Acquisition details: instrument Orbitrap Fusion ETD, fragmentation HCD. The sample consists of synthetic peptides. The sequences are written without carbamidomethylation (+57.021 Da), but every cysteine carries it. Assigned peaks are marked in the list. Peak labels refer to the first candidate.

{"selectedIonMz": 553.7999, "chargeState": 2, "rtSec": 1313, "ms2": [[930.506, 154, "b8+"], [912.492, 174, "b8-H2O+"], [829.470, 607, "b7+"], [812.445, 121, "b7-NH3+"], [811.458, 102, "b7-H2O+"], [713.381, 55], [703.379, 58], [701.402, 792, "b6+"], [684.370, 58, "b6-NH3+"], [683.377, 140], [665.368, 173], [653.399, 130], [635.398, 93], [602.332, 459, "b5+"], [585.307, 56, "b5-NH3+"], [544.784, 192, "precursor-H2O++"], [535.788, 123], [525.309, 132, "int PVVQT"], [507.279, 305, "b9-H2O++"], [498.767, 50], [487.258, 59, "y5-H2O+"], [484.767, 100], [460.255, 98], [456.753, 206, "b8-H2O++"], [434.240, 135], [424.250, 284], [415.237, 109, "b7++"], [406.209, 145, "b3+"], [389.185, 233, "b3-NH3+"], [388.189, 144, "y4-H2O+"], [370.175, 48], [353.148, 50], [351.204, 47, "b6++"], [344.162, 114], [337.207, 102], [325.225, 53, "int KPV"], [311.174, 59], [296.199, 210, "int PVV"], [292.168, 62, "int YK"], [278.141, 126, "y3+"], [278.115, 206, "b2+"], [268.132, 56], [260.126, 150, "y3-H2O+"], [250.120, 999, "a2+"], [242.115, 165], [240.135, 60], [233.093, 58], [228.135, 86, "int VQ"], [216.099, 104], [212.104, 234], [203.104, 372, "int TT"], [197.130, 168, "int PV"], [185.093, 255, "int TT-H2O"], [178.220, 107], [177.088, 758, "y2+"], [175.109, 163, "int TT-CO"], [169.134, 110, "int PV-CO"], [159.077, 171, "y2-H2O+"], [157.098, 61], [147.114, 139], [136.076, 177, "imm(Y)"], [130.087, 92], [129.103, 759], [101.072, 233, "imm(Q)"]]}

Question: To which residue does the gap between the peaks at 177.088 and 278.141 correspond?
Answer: The observed gap, 101.053, agrees with the residue mass of threonine (T), 101.048.

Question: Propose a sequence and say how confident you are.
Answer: NYKPVVQTTG
ID confidence: very strong

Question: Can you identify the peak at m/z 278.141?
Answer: What appears at m/z 278.141 is y3+, namely the last 3 residues (TTG), charge 1+.

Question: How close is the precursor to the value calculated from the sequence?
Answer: Expected m/z 553.7957; deviation +7.7 ppm.

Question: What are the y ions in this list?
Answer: y2 and y3.